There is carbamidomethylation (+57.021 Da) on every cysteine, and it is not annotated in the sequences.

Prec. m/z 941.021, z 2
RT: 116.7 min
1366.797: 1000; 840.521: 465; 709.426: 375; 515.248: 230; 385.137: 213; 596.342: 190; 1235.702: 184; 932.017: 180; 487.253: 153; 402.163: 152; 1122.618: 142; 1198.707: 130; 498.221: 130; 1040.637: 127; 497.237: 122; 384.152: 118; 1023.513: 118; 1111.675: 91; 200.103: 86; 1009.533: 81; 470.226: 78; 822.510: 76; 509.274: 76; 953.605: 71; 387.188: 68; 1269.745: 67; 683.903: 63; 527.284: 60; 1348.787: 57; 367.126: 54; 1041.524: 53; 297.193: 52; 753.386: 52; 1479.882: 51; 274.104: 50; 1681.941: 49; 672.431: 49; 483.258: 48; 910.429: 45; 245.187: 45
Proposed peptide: QASDLPASASLPAKADLLL [99%]
Modified residues: none
Formula: C83H141N21O28
Calculated mass: 1880.0255 Da
Matched intensity: 82%
Cleavages seen: 11 of 18
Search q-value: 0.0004
Protein: Amino acid transporter heavy chain SLC3A2 (SLC3A2, P08195)
Residues: 579-597
Organism: Homo sapiens
Observed mass: 1880.027 Da
What each peak is: 200.103 -> b2+; 245.187 -> y2+; 274.104 -> internal ASD; 297.193 -> internal PAK; 384.152 -> b4-H2O+; 385.137 -> b4-NH3+; 387.188 -> internal ASDL; 402.163 -> b4+; 483.258 -> internal PAKAD; 487.253 -> a5+; 497.237 -> b5-H2O+; 498.221 -> b5-NH3+; 515.248 -> b5+; 527.284 -> internal PASASL; 596.342 -> internal PAKADL; 672.431 -> y6+; 683.903 -> y14++; 753.386 -> b16-H2O++; 822.510 -> y8-H2O+; 840.521 -> y8+; 910.429 -> b10-H2O+; 932.017 -> precursor-H2O++; 953.605 -> y9+; 1023.513 -> b11-H2O+; 1040.637 -> y10+; 1041.524 -> b11+; 1111.675 -> y11+; 1198.707 -> y12+; 1269.745 -> y13+; 1348.787 -> y14-H2O+; 1366.797 -> y14+; 1479.882 -> y15+; 1681.941 -> y17+

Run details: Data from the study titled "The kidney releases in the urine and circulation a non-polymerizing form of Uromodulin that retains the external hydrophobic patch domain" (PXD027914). The sample comes from Homo sapiens. Conditions of this sample: method: Orbitrap Fusion Lumos, chymotrypsin digest, EThcD. Cleavage enzyme: chymotrypsin. MS/MS fragmentation: HCD.